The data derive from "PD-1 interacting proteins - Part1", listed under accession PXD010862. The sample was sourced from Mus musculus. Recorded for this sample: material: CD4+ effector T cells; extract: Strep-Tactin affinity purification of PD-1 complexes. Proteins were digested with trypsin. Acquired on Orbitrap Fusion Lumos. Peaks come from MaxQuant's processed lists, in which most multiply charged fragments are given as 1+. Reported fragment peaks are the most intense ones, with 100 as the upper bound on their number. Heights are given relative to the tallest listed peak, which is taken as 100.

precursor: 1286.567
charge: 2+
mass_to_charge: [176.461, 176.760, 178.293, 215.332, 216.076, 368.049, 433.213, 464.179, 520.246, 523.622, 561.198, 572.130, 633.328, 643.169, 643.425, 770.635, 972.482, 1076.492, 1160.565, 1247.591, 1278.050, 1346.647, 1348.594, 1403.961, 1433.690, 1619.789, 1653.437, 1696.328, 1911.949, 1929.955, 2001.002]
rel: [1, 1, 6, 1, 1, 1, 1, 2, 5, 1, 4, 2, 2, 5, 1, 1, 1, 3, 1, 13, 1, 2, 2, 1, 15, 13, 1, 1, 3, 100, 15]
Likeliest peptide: M[+15.9949]SGEC[+47.9847]APNVSVSVSTSHTTISGGGSR
Confidence: 40%
Alternatives: none of these (confidence 60%)
Ions assigned:
  1929.955 y20
  1433.690 y15
  2001.002 y21
  1619.789 y17
  1247.591 y13
  520.246 y6
  643.169 b6
  1911.949 y20-H2O
  1076.492 y22^2
  572.130 b5
  633.328 y7
  433.213 y5
  972.482 y10
  1160.565 y12
  1278.050 prec-NH3^2